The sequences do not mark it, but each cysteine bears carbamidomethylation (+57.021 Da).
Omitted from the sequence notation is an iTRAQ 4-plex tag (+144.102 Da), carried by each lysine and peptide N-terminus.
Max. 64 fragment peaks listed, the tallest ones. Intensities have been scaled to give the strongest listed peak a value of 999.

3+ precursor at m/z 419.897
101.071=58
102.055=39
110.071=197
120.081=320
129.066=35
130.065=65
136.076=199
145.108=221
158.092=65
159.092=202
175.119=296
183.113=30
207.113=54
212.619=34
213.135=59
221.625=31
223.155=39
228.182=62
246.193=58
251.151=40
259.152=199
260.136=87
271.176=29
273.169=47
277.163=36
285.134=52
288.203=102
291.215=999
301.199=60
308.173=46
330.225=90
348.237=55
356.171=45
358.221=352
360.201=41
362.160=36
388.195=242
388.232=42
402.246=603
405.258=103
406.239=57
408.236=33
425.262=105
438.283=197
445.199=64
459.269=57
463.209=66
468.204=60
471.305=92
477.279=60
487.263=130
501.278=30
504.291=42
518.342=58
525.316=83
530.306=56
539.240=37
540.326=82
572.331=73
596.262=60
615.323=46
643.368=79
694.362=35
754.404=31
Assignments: 175.12 y1+, 288.20 y2+, 425.26 y3+, 213.14 y3++, 572.33 y4+, 643.37 y5+, 260.14 b1+, 388.20 b2+, 487.26 b3+, 615.32 b4+, 158.09 y1-NH3+, 271.18 y2-NH3+, 408.24 y3-NH3+, 754.40 y6-NH3+, 360.20 a2+, 459.27 a3+, 356.17 int AFH, 101.07 immonium Q, 110.07 immonium H, 120.08 immonium F, 145.11 cleaved tag
Call: DQVQAFHLR
Confidence: 99%
Modified residues: only the fixed ones | Elemental formula: C53[13C]3H88N17[15N]O15 | Bonds covered: 8 of 8 | Source protein: Cilia- and flagella-associated protein 74 (Cfap74, Q3UY96) | Protein positions: 67-75 | Observed mass: 1256.669 Da | Order not fixed by the main ion series: none

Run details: organism=Mus musculus. Recorded for this sample: material: sperm; itraq mix: Cmtm4 knockout and wild type. The protease here was trypsin. Note that the instrument was Q Exactive.